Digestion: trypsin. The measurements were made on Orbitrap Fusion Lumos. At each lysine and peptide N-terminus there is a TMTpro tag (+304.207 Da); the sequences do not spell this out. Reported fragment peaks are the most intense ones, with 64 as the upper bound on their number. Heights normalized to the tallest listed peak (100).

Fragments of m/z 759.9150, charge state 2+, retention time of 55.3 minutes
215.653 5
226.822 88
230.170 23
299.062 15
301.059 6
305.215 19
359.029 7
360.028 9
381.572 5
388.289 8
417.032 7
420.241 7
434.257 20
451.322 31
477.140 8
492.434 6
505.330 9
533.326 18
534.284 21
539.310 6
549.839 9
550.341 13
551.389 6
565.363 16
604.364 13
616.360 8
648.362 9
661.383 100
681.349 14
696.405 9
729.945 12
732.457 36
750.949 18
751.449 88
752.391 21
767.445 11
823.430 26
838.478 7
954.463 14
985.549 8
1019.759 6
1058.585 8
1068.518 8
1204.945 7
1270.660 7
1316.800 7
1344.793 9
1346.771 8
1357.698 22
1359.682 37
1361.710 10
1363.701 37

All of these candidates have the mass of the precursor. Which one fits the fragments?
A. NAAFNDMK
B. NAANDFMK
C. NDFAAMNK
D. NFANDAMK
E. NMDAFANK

Candidate C: NDFAAMNK. Matched b and y ions stand at 2 for A, 2 for B, 12 for C, 2 for D and 4 for E.

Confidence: confident
Fragment assignments: 305.215 whole tag | 451.322 y1 | 534.284 b2 | 565.363 y2 | 681.349 b3 | 696.405 y3 | 752.391 b4 | 767.445 y4 | 823.430 b5 | 838.478 y5 | 954.463 b6 | 985.549 y6 | 1068.518 b7